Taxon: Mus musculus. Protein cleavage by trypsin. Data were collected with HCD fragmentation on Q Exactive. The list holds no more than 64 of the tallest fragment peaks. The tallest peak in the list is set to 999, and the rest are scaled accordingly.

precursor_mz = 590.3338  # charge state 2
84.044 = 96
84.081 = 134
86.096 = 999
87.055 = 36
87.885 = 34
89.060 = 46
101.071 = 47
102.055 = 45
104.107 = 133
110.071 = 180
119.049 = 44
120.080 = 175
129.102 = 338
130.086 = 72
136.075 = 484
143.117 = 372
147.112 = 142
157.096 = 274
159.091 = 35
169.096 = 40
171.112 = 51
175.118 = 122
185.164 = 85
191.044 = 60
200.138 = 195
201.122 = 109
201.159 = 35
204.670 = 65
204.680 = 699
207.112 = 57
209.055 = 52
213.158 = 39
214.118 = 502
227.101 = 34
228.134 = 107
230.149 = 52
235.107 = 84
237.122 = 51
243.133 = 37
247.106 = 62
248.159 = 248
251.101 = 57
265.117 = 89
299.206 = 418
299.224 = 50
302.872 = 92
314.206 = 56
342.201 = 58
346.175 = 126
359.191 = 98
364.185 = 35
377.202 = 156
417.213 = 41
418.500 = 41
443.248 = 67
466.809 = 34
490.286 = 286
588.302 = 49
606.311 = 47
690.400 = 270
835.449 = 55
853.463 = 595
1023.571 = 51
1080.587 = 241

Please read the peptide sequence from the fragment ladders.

Charge 2+ and m/z 590.3338 put the neutral mass of the precursor at 1178.653 Da.

y series, C-terminal residue first, counted from water plus a proton (19.018):
y1 147.112: +128.094 = K
y2 248.159: +101.047 = T
y3 377.202: +129.043 = a gap consistent with E
y4 490.286: +113.084 = L/I
y6 690.400: +200.114 = maybe L/I + S, or T + V; order not shown
y7 853.463: +163.063 = Y
y9 1023.571: +170.108 = maybe A + V, or G + L/I; order not shown
y10 1080.587: +57.016 = G
Delta mass, final y ion to intact peptide (MH+): 99.07 = V

Start at 1.007 (a proton) and follow the b series from the N-terminus:
b 157.096: +156.089 = maybe R, or G + V; order not shown
b 214.118: +57.022 = G

The complement of y 853.463 lies 113.09 from b 214.118: L/I

These steps get as far as VGGLY(200.114 Da)L(129.043 Da)TK, leaving the gaps open. Each L may be isoleucine.

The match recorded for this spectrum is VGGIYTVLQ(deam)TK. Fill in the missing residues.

200.114: TV, 200.116 by calculation
129.043: Q(deam), 129.043 by calculation
Peptide mass: 1178.655 Da (calculated).

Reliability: 99%
What each peak is: 84.081: Imm-K-NH3, 86.096: Imm-L/I, 129.102: a2, 130.086: y1-NH3, 136.075: Imm-Y, 143.117: GI-CO internal, 147.112: y1, 157.096: b2, 171.112: GI internal, 185.164: VL-CO internal, 201.122: TV internal, 213.158: VL internal, 214.118: b3, 228.134: GGI internal, 230.149: y2-H2O, 237.122: YT-CO internal, 243.133: LQ(deam) internal, 247.106: YT-H2O internal, 248.159: y2, 265.117: YT internal, 314.206: TVL internal, 342.201: VLQ(deam) internal, 346.175: YTV-H2O internal, 359.191: y3-H2O, 364.185: YTV internal, 377.202: y3, 443.248: TVLQ(deam) internal, 490.286: y4, 690.400: y6, 835.449: y7-H2O, 853.463: y7, 1023.571: y9, 1080.587: y10